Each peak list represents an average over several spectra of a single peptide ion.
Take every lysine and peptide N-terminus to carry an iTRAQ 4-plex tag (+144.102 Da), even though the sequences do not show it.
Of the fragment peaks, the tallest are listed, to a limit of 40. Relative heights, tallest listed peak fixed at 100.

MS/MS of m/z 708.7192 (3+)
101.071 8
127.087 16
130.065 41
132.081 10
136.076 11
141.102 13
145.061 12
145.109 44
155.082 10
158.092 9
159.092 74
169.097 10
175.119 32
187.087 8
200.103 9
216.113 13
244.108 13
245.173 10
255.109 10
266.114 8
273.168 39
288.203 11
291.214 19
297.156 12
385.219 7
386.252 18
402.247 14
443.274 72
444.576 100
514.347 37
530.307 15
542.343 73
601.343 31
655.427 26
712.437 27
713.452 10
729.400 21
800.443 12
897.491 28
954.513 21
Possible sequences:
#1 QIGVIGWGSQGPAQAQNLR 0.99
Chemical formula: C90[13C]3H150N29[15N]O27
Intensity explained: 75%
Source protein: Ketol-acid reductoisomerase, chloroplastic (At3g58610, Q05758)
Species: Arabidopsis thaliana
Order not fixed by the main ion series: G6-Q10
Assigned peaks:
101.071 8 Imm-Q
127.087 16 internal-GP-28
130.065 41 n/a
132.081 10 n/a
136.076 11 n/a
141.102 13 internal-PA-28
145.061 12 internal-GS
145.109 44 intact tag
155.082 10 internal-GP
158.092 9 y1-17
159.092 74 Imm-W
169.097 10 internal-PA
175.119 32 y1
187.087 8 n/a
200.103 9 internal-AQ
216.113 13 internal-GW-28
244.108 13 internal-GW
245.173 10 a1
255.109 10 n/a
266.114 8 n/a
273.168 39 b1
288.203 11 y2
291.214 19 n/a
297.156 12 internal-PAQ
385.219 7 y3-17
386.252 18 b2
402.247 14 y3
443.274 72 b3
444.576 100 n/a
514.347 37 a4
530.307 15 y4
542.343 73 b4
601.343 31 y5
655.427 26 b5
712.437 27 n/a
713.452 10 n/a
729.400 21 y6
800.443 12 y7
897.491 28 y8
954.513 21 y9

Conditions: Species: Arabidopsis thaliana. Fragmentation was carried out by HCD.